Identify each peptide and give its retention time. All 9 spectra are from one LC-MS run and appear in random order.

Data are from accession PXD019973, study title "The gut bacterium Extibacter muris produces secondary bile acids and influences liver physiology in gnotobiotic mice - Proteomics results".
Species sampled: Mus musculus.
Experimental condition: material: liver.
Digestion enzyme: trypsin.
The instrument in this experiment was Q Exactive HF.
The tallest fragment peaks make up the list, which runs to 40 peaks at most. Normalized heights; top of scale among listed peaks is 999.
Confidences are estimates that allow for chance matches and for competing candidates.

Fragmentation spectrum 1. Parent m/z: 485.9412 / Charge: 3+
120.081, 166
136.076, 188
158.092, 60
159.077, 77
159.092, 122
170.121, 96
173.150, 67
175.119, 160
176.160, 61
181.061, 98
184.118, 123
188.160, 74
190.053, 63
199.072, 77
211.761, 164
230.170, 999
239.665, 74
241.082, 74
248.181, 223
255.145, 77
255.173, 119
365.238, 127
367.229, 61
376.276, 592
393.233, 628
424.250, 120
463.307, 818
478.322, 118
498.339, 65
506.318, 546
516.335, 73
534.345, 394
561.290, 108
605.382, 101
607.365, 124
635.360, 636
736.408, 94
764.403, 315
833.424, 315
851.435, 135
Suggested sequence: [+229.1629]-YIEESAASK[+229.1629] (almost certain)
Fragment matches:
120.081, 166 (unassigned)
136.076, 188 (imm(Y))
158.092, 60 (unassigned)
159.077, 77 (int. SA)
159.092, 122 (unassigned)
170.121, 96 (unassigned)
173.150, 67 (unassigned)
175.119, 160 (unassigned)
176.160, 61 (unassigned)
181.061, 98 (unassigned)
184.118, 123 (unassigned)
188.160, 74 (unassigned)
190.053, 63 (unassigned)
199.072, 77 (unassigned)
211.761, 164 (unassigned)
230.170, 999 (intact tag)
239.665, 74 (unassigned)
241.082, 74 (unassigned)
248.181, 223 (unassigned)
255.145, 77 (unassigned)
255.173, 119 (unassigned)
365.238, 127 (a1)
367.229, 61 (unassigned)
376.276, 592 (y1)
393.233, 628 (b1)
424.250, 120 (unassigned)
463.307, 818 (y2)
478.322, 118 (a2)
498.339, 65 (unassigned)
506.318, 546 (b2)
516.335, 73 (y3-H2O)
534.345, 394 (y3)
561.290, 108 (unassigned)
605.382, 101 (y4)
607.365, 124 (a3)
635.360, 636 (b3)
736.408, 94 (a4)
764.403, 315 (b4)
833.424, 315 (b5-H2O)
851.435, 135 (b5)
RT: 50.5 min

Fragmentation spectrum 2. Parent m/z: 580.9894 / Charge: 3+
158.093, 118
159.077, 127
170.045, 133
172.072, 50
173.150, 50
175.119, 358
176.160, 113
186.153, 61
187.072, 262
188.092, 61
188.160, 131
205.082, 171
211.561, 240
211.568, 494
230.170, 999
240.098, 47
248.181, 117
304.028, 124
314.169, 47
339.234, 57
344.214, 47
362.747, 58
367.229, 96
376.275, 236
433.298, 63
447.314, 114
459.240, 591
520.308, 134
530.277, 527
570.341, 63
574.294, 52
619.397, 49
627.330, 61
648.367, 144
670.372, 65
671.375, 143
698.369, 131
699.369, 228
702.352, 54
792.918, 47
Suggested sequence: [+229.1629]-HK[+229.1629]WEQAGAAER (almost certain)
Fragment matches:
158.093, 118 (y1-NH3)
159.077, 127 (unassigned)
170.045, 133 (unassigned)
172.072, 50 (unassigned)
173.150, 50 (unassigned)
175.119, 358 (y1)
176.160, 113 (unassigned)
186.153, 61 (unassigned)
187.072, 262 (unassigned)
188.092, 61 (unassigned)
188.160, 131 (unassigned)
205.082, 171 (unassigned)
211.561, 240 (unassigned)
211.568, 494 (unassigned)
230.170, 999 (intact tag)
240.098, 47 (unassigned)
248.181, 117 (unassigned)
304.028, 124 (unassigned)
314.169, 47 (unassigned)
339.234, 57 (a1)
344.214, 47 (unassigned)
362.747, 58 (b2^2+)
367.229, 96 (b1)
376.275, 236 (unassigned)
433.298, 63 (unassigned)
447.314, 114 (unassigned)
459.240, 591 (unassigned)
520.308, 134 (b4^2+)
530.277, 527 (unassigned)
570.341, 63 (unassigned)
574.294, 52 (y6)
619.397, 49 (unassigned)
627.330, 61 (unassigned)
648.367, 144 (b7^2+)
670.372, 65 (unassigned)
671.375, 143 (unassigned)
698.369, 131 (unassigned)
699.369, 228 (unassigned)
702.352, 54 (y7)
792.918, 47 (unassigned)
RT: 33.1 min

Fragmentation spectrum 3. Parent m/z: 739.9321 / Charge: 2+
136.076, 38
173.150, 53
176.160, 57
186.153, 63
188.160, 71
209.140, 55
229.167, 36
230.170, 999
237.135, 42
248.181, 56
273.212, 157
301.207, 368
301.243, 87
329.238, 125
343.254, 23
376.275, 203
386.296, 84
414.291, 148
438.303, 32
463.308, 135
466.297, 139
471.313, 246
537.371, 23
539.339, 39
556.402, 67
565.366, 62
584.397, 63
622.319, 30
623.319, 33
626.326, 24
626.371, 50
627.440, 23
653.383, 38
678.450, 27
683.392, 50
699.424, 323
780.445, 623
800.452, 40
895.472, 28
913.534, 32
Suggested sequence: [+229.1629]-AIGIDPGYSK[+229.1629] (almost certain)
Fragment matches:
136.076, 38 (imm(Y))
173.150, 53 (unassigned)
176.160, 57 (unassigned)
186.153, 63 (unassigned)
188.160, 71 (unassigned)
209.140, 55 (unassigned)
229.167, 36 (unassigned)
230.170, 999 (intact tag)
237.135, 42 (unassigned)
248.181, 56 (unassigned)
273.212, 157 (a1)
301.207, 368 (b1)
301.243, 87 (unassigned)
329.238, 125 (unassigned)
343.254, 23 (unassigned)
376.275, 203 (y1)
386.296, 84 (a2)
414.291, 148 (b2)
438.303, 32 (unassigned)
463.308, 135 (y2)
466.297, 139 (unassigned)
471.313, 246 (b3)
537.371, 23 (unassigned)
539.339, 39 (unassigned)
556.402, 67 (a4)
565.366, 62 (unassigned)
584.397, 63 (b4)
622.319, 30 (unassigned)
623.319, 33 (unassigned)
626.326, 24 (unassigned)
626.371, 50 (y3)
627.440, 23 (unassigned)
653.383, 38 (unassigned)
678.450, 27 (unassigned)
683.392, 50 (y4)
699.424, 323 (b5)
780.445, 623 (y5)
800.452, 40 (unassigned)
895.472, 28 (y6)
913.534, 32 (unassigned)
Likely co-fragmented peptide: [+229.1629]-VHVIFNYK[+229.1629] (2+, m/z 739.45): b2 466.30, y2 539.34, b3 565.37, y3 653.38, b4 678.45, y4 800.45, y5 913.53
RT: 64.5 min

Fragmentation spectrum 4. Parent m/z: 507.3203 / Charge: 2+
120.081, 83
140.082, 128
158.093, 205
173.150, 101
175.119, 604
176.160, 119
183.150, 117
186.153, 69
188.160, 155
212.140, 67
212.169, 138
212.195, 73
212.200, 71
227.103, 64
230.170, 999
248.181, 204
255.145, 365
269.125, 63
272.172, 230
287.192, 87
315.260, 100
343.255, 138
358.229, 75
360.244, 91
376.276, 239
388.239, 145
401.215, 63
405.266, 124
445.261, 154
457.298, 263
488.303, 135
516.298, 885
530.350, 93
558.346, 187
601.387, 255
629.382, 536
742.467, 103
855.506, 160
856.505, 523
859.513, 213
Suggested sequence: [+229.1629]-GTQLLPR (almost certain)
Fragment matches:
120.081, 83 (unassigned)
140.082, 128 (unassigned)
158.093, 205 (y1-NH3)
173.150, 101 (unassigned)
175.119, 604 (y1)
176.160, 119 (unassigned)
183.150, 117 (unassigned)
186.153, 69 (unassigned)
188.160, 155 (unassigned)
212.140, 67 (unassigned)
212.169, 138 (unassigned)
212.195, 73 (unassigned)
212.200, 71 (unassigned)
227.103, 64 (unassigned)
230.170, 999 (intact tag)
248.181, 204 (unassigned)
255.145, 365 (y2-NH3)
269.125, 63 (unassigned)
272.172, 230 (y2)
287.192, 87 (b1)
315.260, 100 (unassigned)
343.255, 138 (unassigned)
358.229, 75 (unassigned)
360.244, 91 (a2)
376.276, 239 (unassigned)
388.239, 145 (b2)
401.215, 63 (unassigned)
405.266, 124 (unassigned)
445.261, 154 (unassigned)
457.298, 263 (unassigned)
488.303, 135 (a3)
516.298, 885 (b3)
530.350, 93 (unassigned)
558.346, 187 (unassigned)
601.387, 255 (a4)
629.382, 536 (b4)
742.467, 103 (b5)
855.506, 160 (unassigned)
856.505, 523 (unassigned)
859.513, 213 (unassigned)
RT: 48.4 min

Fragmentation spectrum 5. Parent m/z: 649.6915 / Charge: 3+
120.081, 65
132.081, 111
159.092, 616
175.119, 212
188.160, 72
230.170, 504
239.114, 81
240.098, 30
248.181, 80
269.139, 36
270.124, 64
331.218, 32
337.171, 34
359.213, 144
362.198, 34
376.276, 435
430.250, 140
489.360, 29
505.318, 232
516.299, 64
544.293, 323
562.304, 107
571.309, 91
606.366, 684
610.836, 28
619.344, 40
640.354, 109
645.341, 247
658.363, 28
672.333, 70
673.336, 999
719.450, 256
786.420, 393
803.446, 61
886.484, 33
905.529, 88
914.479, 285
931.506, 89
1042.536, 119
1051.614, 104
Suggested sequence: [+229.1629]-EANELQQWITEK[+229.1629] (almost certain)
Fragment matches:
120.081, 65 (unassigned)
132.081, 111 (unassigned)
159.092, 616 (imm(W))
175.119, 212 (unassigned)
188.160, 72 (unassigned)
230.170, 504 (intact tag)
239.114, 81 (unassigned)
240.098, 30 (unassigned)
248.181, 80 (unassigned)
269.139, 36 (unassigned)
270.124, 64 (unassigned)
331.218, 32 (a1)
337.171, 34 (unassigned)
359.213, 144 (b1)
362.198, 34 (unassigned)
376.276, 435 (y1)
430.250, 140 (b2)
489.360, 29 (unassigned)
505.318, 232 (y2)
516.299, 64 (a3)
544.293, 323 (b3)
562.304, 107 (unassigned)
571.309, 91 (unassigned)
606.366, 684 (y3)
610.836, 28 (unassigned)
619.344, 40 (unassigned)
640.354, 109 (unassigned)
645.341, 247 (a4)
658.363, 28 (unassigned)
672.333, 70 (unassigned)
673.336, 999 (b4)
719.450, 256 (y4)
786.420, 393 (b5)
803.446, 61 (unassigned)
886.484, 33 (a6)
905.529, 88 (y5)
914.479, 285 (b6)
931.506, 89 (unassigned)
1042.536, 119 (b7)
1051.614, 104 (unassigned)
RT: 87.0 min

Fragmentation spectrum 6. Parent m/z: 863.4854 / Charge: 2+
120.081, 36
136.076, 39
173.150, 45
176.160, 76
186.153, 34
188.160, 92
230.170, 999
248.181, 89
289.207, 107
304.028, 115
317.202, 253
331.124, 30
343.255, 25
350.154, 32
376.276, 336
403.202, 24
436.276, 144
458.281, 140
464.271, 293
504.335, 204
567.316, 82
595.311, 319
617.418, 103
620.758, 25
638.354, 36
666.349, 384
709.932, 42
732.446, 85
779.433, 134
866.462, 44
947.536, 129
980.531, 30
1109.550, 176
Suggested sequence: [+229.1629]-SFMALSQDIQK[+229.1629] (almost certain)
Fragment matches:
120.081, 36 (imm(F))
136.076, 39 (unassigned)
173.150, 45 (unassigned)
176.160, 76 (unassigned)
186.153, 34 (unassigned)
188.160, 92 (unassigned)
230.170, 999 (intact tag)
248.181, 89 (unassigned)
289.207, 107 (a1)
304.028, 115 (unassigned)
317.202, 253 (b1)
331.124, 30 (int. SQD)
343.255, 25 (unassigned)
350.154, 32 (int. FMA)
376.276, 336 (y1)
403.202, 24 (int. MALS)
436.276, 144 (a2)
458.281, 140 (unassigned)
464.271, 293 (b2)
504.335, 204 (y2)
567.316, 82 (a3)
595.311, 319 (b3)
617.418, 103 (y3)
620.758, 25 (unassigned)
638.354, 36 (a4)
666.349, 384 (b4)
709.932, 42 (unassigned)
732.446, 85 (y4)
779.433, 134 (b5)
866.462, 44 (b6)
947.536, 129 (y6)
980.531, 30 (unassigned)
1109.550, 176 (b8)
RT: 81.1 min

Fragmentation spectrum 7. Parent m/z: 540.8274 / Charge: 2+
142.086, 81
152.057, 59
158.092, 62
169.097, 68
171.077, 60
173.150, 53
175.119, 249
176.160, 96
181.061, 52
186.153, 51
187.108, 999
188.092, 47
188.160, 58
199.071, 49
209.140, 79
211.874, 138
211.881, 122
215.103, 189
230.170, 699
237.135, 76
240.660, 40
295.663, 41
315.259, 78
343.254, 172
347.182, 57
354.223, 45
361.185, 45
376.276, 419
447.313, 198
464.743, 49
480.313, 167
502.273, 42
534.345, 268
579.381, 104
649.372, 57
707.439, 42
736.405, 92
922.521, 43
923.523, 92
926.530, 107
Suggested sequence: [+229.1629]-IHVQAQR (highly likely)
Fragment matches:
142.086, 81 (unassigned)
152.057, 59 (unassigned)
158.092, 62 (y1-NH3)
169.097, 68 (unassigned)
171.077, 60 (unassigned)
173.150, 53 (unassigned)
175.119, 249 (y1)
176.160, 96 (unassigned)
181.061, 52 (unassigned)
186.153, 51 (unassigned)
187.108, 999 (unassigned)
188.092, 47 (unassigned)
188.160, 58 (unassigned)
199.071, 49 (unassigned)
209.140, 79 (unassigned)
211.874, 138 (unassigned)
211.881, 122 (unassigned)
215.103, 189 (unassigned)
230.170, 699 (intact tag)
237.135, 76 (unassigned)
240.660, 40 (unassigned)
295.663, 41 (unassigned)
315.259, 78 (a1)
343.254, 172 (b1)
347.182, 57 (unassigned)
354.223, 45 (b4^2+)
361.185, 45 (unassigned)
376.276, 419 (unassigned)
447.313, 198 (unassigned)
464.743, 49 (unassigned)
480.313, 167 (b2)
502.273, 42 (y4)
534.345, 268 (unassigned)
579.381, 104 (b3)
649.372, 57 (unassigned)
707.439, 42 (b4)
736.405, 92 (unassigned)
922.521, 43 (unassigned)
923.523, 92 (unassigned)
926.530, 107 (unassigned)
RT: 25.7 min

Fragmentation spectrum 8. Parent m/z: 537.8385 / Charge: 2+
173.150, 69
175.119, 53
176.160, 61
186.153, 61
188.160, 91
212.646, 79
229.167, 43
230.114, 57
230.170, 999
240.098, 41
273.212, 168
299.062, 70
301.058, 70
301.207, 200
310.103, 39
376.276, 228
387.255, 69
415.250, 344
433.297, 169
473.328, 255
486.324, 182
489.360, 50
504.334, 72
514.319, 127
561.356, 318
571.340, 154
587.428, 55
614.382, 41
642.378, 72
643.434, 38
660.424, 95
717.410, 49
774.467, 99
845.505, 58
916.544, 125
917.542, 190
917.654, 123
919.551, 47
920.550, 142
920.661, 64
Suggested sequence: [+229.1629]-ANVGAGK[+229.1629] (almost certain)
Fragment matches:
173.150, 69 (unassigned)
175.119, 53 (unassigned)
176.160, 61 (unassigned)
186.153, 61 (unassigned)
188.160, 91 (unassigned)
212.646, 79 (unassigned)
229.167, 43 (unassigned)
230.114, 57 (unassigned)
230.170, 999 (intact tag)
240.098, 41 (unassigned)
273.212, 168 (a1)
299.062, 70 (unassigned)
301.058, 70 (unassigned)
301.207, 200 (b1)
310.103, 39 (unassigned)
376.276, 228 (y1)
387.255, 69 (a2)
415.250, 344 (b2)
433.297, 169 (y2)
473.328, 255 (unassigned)
486.324, 182 (a3)
489.360, 50 (unassigned)
504.334, 72 (y3)
514.319, 127 (b3)
561.356, 318 (y4)
571.340, 154 (b4)
587.428, 55 (unassigned)
614.382, 41 (a5)
642.378, 72 (b5)
643.434, 38 (unassigned)
660.424, 95 (y5)
717.410, 49 (unassigned)
774.467, 99 (y6)
845.505, 58 (unassigned)
916.544, 125 (unassigned)
917.542, 190 (unassigned)
917.654, 123 (unassigned)
919.551, 47 (unassigned)
920.550, 142 (unassigned)
920.661, 64 (unassigned)
RT: 33.0 min

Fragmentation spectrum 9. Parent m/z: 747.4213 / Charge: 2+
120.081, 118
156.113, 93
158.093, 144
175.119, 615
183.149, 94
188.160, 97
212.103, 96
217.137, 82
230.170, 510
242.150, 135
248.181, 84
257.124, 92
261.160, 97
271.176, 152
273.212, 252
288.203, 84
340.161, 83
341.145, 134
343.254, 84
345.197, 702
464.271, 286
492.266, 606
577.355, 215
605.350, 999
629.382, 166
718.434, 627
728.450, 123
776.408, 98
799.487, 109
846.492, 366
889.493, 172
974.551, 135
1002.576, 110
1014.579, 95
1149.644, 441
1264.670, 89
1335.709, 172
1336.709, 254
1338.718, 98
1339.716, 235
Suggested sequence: [+229.1629]-DFLLQQTMLR (almost certain)
Fragment matches:
120.081, 118 (imm(F))
156.113, 93 (unassigned)
158.093, 144 (y1-NH3)
175.119, 615 (y1)
183.149, 94 (unassigned)
188.160, 97 (unassigned)
212.103, 96 (unassigned)
217.137, 82 (unassigned)
230.170, 510 (intact tag)
242.150, 135 (int. LQ)
248.181, 84 (unassigned)
257.124, 92 (int. QQ)
261.160, 97 (int. FL)
271.176, 152 (y2-NH3)
273.212, 252 (unassigned)
288.203, 84 (y2)
340.161, 83 (unassigned)
341.145, 134 (unassigned)
343.254, 84 (unassigned)
345.197, 702 (b1)
464.271, 286 (a2)
492.266, 606 (b2)
577.355, 215 (a3)
605.350, 999 (b3)
629.382, 166 (unassigned)
718.434, 627 (b4)
728.450, 123 (unassigned)
776.408, 98 (y6)
799.487, 109 (unassigned)
846.492, 366 (b5)
889.493, 172 (y7)
974.551, 135 (b6)
1002.576, 110 (y8)
1014.579, 95 (unassigned)
1149.644, 441 (y9)
1264.670, 89 (unassigned)
1335.709, 172 (unassigned)
1336.709, 254 (unassigned)
1338.718, 98 (unassigned)
1339.716, 235 (unassigned)
RT: 86.7 min